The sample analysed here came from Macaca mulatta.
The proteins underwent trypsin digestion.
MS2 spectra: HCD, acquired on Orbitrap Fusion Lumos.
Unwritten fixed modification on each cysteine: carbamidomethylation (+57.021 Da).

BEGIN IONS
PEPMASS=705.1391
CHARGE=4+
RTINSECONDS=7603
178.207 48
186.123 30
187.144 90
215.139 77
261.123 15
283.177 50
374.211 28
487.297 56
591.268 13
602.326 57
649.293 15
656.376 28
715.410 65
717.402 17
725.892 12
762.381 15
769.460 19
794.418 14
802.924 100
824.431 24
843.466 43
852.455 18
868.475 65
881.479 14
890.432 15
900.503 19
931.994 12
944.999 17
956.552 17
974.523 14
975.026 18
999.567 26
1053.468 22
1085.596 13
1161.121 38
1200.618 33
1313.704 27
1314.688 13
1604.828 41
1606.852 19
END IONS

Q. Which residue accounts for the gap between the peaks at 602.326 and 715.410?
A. Observed 113.084, residue mass 113.084, matched to leucine or isoleucine (L/I).

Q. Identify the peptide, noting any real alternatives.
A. ITPGKPYILMVPGHLDEIQLDIQAR 0.99

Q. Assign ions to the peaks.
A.
186.123: internal-GK
187.144: a2
215.139: b2
261.123: internal-PY
283.177: internal-PGK
374.211: y3
487.297: y4
602.326: y5
649.293: internal-PGHLDE
656.376: internal-PGKPYI
715.410: y6
717.402: internal-PYILMV
725.892: y12++
794.418: y14-NH3++
802.924: y14++
843.466: y7
852.455: y15++
868.475: y23+++
956.552: y8
974.523: y17++
975.026: y17++ iso1
1085.596: y9
1161.121: y20++
1200.618: y10
1313.704: y11
1604.828: y14

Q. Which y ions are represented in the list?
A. y3, y4, y5, y6, y7, y8, y9, y10, y11, y12, y14, y15, y17, y20 and y23.